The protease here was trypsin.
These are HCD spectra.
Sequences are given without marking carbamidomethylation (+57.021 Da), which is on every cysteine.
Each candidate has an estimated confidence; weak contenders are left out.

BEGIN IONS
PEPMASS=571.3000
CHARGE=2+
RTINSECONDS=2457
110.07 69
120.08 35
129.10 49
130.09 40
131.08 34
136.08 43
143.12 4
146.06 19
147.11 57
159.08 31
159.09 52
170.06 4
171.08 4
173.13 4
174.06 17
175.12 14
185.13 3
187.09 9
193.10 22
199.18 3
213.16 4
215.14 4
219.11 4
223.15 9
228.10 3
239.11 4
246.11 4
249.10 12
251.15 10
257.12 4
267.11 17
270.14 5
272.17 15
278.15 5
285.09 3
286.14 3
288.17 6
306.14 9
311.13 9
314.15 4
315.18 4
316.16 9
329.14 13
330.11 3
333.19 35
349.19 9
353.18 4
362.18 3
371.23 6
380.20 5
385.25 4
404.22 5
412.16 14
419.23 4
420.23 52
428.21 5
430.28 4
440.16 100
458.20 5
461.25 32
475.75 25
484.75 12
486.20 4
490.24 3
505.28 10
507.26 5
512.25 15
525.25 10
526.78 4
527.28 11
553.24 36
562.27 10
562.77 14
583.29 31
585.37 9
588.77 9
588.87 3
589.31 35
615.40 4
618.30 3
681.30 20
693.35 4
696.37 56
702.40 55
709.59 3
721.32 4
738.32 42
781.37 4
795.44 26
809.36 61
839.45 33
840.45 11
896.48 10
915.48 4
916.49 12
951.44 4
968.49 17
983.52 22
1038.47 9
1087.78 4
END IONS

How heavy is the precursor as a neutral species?
Take the m/z, subtract 1.00728, multiply what remains by 2, and you get 1140.585 Da.

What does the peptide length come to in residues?
11 residues.

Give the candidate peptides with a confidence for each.
SASTVIAYAMK
Match probability: 0.90
Other contenders: [Acetyl]-MEHLKKADK, 0.05

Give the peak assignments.
129.10: y1-H2O, 130.09: y1-NH3, 131.08: a2, 136.08: imm(Y), 147.11: y1, 159.08: b2, 228.10: b3-H2O, 246.11: b3, 278.15: y2, 306.14: AYA internal, 329.14: b4-H2O, 349.19: y3, 419.23: IAYA internal, 428.21: b5-H2O, 512.25: y4, 583.29: y5, 696.37: y6, 795.44: y7, 896.48: y8, 983.52: y9

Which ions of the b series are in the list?
b2 and b3.

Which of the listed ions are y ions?
y1, y2, y3, y4, y5, y6, y7, y8 and y9.

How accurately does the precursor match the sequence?
Theory gives m/z 571.2997; the error is then +0.5 ppm.

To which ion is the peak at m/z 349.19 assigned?
What appears at m/z 349.19 is y3, namely the last 3 residues (AMK), charge 1+.